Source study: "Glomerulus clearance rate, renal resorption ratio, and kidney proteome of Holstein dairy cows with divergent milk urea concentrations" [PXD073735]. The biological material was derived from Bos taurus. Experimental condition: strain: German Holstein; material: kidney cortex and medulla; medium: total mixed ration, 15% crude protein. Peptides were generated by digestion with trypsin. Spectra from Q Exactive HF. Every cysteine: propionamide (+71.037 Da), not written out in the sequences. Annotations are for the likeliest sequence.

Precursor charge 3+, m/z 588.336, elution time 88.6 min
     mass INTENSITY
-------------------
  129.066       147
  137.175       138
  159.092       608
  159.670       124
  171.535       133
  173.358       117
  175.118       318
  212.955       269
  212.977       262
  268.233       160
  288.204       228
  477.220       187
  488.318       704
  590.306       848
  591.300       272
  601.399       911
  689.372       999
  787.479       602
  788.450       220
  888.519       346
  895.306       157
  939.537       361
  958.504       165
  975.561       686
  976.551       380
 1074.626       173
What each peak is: 175.12 = y(1)+ +R, 288.20 = y(2)+ +L, 488.32 = y(4)+ +SL, 601.40 = y(5)+ +L, 787.48 = y(6)+ +W, 888.52 = y(7)+ +T, 975.56 = y(8)+ +S, 1074.63 = y(9)+ +V, 477.22 = b(5)+, 590.31 = b(6)+ +L, 689.37 = b(7)+ +V, 788.45 = b(8)+ +V, 958.50 = b(10)-H2O+, 159.09 = immonium W
Assignment: HQGPGLVVSTWLSLLR (prob. 99%)
Chemical formula: C81H131N23O21 | Intensity explained: 74% | Bonds covered: 10 of 15 | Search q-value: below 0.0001 | Organism: Bos taurus | Precursor neutral mass: 1761.986 Da | Residues whose order the peaks leave open: H1-G5, S13-L14